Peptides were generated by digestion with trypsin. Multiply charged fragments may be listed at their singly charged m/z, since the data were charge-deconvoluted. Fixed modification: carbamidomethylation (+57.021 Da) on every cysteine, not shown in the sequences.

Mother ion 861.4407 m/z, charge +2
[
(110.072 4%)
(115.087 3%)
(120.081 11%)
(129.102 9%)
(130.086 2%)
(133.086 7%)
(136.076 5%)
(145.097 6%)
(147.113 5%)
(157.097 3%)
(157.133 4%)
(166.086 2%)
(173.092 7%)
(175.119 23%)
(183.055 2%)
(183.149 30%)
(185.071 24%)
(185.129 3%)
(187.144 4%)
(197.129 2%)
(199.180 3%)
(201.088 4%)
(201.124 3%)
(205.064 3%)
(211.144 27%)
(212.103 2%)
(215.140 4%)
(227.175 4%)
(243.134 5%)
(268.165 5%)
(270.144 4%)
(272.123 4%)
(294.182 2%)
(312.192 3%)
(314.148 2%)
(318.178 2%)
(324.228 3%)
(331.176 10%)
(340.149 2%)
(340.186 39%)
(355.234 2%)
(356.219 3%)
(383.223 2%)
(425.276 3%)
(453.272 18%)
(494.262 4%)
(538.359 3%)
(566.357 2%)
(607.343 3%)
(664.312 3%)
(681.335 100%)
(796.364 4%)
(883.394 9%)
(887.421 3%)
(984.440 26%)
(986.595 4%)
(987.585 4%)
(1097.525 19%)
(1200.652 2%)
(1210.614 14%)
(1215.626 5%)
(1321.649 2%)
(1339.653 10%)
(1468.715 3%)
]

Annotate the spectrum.
y1+ at 175.119, y5+ at 681.335, y6+ at 796.364, y7+ at 883.394, y8+ at 984.440, y9+ at 1097.525, y10+ at 1210.614, y11+ at 1339.653, b2+ at 173.092, b3+ at 270.144, y5-NH3+ at 664.312, y11-H2O+ at 1321.649, b5-H2O+ at 494.262, b6-H2O+ at 607.343, a2+ at 145.097, int(PL-CO) at 183.149, int(LT-CO) at 187.144, int(LT-H2O) at 197.129, int(LL-CO) at 199.180, int(PL) at 211.144, int(LT) at 215.140, int(LL) at 227.175, int(LE) at 243.134, int(PLE) at 340.186, int(LEL) at 356.219, int(PLEL) at 453.272, int(PLELL) at 566.357, immonium F at 120.081

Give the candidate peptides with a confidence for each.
{"TAPLELLTSDPFFDR": "confident"}

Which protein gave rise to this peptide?
Carboxylic ester hydrolase (SFRICE041877.2, A0A2H1V569, Spodoptera frugiperda), residues 272 to 286.

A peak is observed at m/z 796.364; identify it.
The ion observed at m/z 796.364 is y6+. It represents the last 6 residues (DPFFDR), charge 1+.

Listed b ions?
b2 and b3.

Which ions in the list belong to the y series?
y1, y5, y6, y7, y8, y9, y10 and y11.